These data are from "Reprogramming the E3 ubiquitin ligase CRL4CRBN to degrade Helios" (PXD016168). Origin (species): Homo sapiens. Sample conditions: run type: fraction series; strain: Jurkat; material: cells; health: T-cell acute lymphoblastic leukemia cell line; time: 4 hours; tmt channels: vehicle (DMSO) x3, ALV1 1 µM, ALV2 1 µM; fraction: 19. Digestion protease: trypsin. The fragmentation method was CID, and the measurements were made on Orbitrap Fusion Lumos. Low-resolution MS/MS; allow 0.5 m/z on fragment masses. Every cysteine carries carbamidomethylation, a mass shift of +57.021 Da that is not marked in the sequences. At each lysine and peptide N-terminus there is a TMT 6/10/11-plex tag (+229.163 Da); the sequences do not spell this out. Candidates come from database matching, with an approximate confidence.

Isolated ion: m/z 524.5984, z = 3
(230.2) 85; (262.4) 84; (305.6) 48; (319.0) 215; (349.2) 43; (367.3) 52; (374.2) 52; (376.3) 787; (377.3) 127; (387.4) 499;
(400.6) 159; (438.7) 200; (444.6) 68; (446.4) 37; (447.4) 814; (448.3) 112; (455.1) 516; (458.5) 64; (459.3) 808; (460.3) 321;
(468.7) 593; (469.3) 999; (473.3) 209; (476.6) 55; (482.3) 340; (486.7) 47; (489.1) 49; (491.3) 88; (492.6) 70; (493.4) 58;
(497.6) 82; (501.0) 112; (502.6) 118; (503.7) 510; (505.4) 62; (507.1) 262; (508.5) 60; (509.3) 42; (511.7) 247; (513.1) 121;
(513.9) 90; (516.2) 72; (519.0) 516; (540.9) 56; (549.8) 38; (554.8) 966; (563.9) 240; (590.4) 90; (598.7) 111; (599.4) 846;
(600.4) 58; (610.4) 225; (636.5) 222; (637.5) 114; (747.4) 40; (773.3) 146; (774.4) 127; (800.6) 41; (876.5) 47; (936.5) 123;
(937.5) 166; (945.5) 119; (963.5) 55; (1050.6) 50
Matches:
#1 HCMDYLM[+15.9949]K: near certain, 99%
Modifications: oxidation on M7
Molecular formula: C62[13C]8H112N14[15N]2O18S3
Calculated monoisotopic mass: 1570.7712 Da
Precursor error: +1.4 ppm
Explained intensity: 28%
Cleavages seen: 5 of 7
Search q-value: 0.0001
Protein match: OTU domain-containing protein 5 (OTUD5, Q96G74)
Position in protein: 246-253
Taxon: Homo sapiens
Fragment matches:
ion	m/z
y2++	262.4
y3++	319.0
b1	367.3
y1	376.3
y1 M+1	377.3
b4++	387.4
y4++	400.6
b5++	468.7
y2-H2O	505.4
precursor-H2O+++	519.0
b7++	598.7
y3	636.5
y3 M+1	637.5
b4	773.3
b5	936.5